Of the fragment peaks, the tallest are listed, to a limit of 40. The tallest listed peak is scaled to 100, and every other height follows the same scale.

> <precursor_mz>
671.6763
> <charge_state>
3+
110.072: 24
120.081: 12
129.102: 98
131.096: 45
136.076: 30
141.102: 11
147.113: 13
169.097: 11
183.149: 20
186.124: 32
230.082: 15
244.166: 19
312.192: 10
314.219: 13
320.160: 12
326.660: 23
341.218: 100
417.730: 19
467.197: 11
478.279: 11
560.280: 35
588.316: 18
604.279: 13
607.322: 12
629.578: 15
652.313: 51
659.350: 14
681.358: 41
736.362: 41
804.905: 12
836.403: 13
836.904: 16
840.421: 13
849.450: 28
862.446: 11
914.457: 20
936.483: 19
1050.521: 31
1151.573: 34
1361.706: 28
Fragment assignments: y1 at 147.113 | y2 at 244.166 | y3 at 341.218 | y4 at 478.279 | y5 at 607.322 | y6 at 736.362 | y7 at 849.450 | y8 at 936.483 | y9 at 1050.521 | y10 at 1151.573 | y12 at 1361.706 | y12^2+ at 681.358 | y14^2+ at 836.403 | y16^2+ at 914.457 | b2 at 186.124 | b6 at 652.313 | b6^2+ at 326.660 | b8 at 862.446 | b15^2+ at 836.904 | y1-18 at 129.102 | b2-17 at 169.097 | b6-64 at 588.316 | PLT internal at 312.192 | GVY internal at 320.160 | GVYM[Oxidation] internal at 467.197 | imm(H) at 110.072 | imm(Y) at 136.076
ID: GKGVYM[Oxidation]PLTNSLEEHPPK [0.99]
Mods: oxidation on M6 | Calculated mass: 2012.0037 Da | Precursor mass error: +1.7 ppm | From protein: Nuclear pore complex protein NUP1 (NUP1, Q9CAF4) | Taxon: Arabidopsis thaliana | Observed mass: 2012.007 Da | Order taken from the database: G1-K2, G3-V4, Y5-M6, P7-L8

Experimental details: Source organism: Arabidopsis thaliana. Arabidopsis transgenic plants expressing TurboID alone or fused to MKK1 or MKK2 were grown with biotin and estradiol, given a short wind treatment, and analysed by proximity-labeling biotinylproteomics with 15N/14N metabolic labeling. The aim was to find proteins near MKK1 and MKK2 in wind force signaling. Aerial tissue urea extraction, streptavidin enrichment of biotinylproteins, SDS-PAGE in-gel trypsin digestion, streptavidin enrichment of biotinylpeptides, C18 nanoLC, Orbitrap Fusion Lumos, HCD, data-dependent acquisition. Conditions of this sample: material: aerial parts; treatment: wind 4 m/s for 5 min; genotype: MKK2-TurboID transgenic. Measured on Orbitrap Fusion Lumos.